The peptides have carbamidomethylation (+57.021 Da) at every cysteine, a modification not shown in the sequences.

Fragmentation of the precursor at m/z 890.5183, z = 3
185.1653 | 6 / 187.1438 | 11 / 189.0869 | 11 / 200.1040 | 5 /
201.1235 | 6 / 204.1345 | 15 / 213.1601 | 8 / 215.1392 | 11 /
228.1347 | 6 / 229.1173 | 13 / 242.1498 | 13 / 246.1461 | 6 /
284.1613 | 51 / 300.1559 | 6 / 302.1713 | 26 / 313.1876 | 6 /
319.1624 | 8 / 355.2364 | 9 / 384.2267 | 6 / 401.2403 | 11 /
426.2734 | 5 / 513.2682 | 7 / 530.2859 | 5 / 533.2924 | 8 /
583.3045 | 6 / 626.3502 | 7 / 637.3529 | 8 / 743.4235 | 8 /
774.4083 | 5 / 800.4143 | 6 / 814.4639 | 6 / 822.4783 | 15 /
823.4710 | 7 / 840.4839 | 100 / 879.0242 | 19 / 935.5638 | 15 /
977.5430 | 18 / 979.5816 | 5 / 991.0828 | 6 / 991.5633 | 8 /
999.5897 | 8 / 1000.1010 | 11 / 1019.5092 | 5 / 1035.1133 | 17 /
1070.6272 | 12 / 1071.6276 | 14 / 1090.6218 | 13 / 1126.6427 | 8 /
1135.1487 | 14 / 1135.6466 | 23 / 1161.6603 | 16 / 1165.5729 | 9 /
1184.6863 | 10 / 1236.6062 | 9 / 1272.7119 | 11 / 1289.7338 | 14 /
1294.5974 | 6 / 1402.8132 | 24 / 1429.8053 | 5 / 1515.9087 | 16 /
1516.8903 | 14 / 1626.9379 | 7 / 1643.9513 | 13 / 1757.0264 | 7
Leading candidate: STIVEAAQLLQILQALHPPLTIDGK
ID confidence: 0.99
Lower-ranked matches: none
Molecular formula: C121H205N31O36 | Backbone bonds with an ion: 20 of 24 | Source protein: RNA-binding protein 10 (RBM10, P98175) | Residues: 351-375 | Measured neutral mass: 2668.533 Da | Specificity: one end was not made by the enzyme | Stretches of unproven order: S1-T2, P19-L20, T21-I22, G24-K25
Assignments: 840.4839 y8, 284.1613 b3-H2O, 302.1713 b3, 1402.8132 y13, 1135.6466 y21 2+ iso1, 879.0242 y16 2+, 977.5430 y9, 1035.1133 y19 2+, 1515.9087 y14, 1161.6603 y11, 822.4783 y15 2+, 204.1345 y2, 935.5638 y17 2+, 1135.1487 y21 2+, 1289.7338 y12, 229.1173 VE internal, 1643.9513 y15, 1090.6218 y10, 242.1498 QL internal, 1070.6272 y20 2+, 189.0869 b2, 215.1392 TI internal, 1272.7119 y12-NH3, 187.1438 TI-CO internal, 401.2403 b4, 1184.6863 y22 2+, 355.2364 QLL internal, 1126.6427 y21-NH3 2+, 319.1624 y3, 213.1601 IV internal, 533.2924 y5, 743.4235 y7, 999.5897 y18 2+, 637.3529 PPLTID internal, 1757.0264 y16, 1626.9379 y15-NH3, 185.1653 IV-CO internal, 800.4143 b8, 991.0828 y18-NH3 2+, 201.1235 VE-CO internal, 300.1559 VEA internal, 313.1876 AQL internal, 583.3045 b6-H2O, 384.2267 AAQL internal, 426.2734 AQLL internal, 530.2859 b5, 200.1040 AQ internal

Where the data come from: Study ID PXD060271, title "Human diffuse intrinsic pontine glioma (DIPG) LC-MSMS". The sample material stems from Homo sapiens. Sample conditions: material: cells; extract: anti-Flag immunoprecipitation. Protein cleavage by trypsin. The measurements used Q Exactive HF as the mass spectrometer and HCD for fragmentation.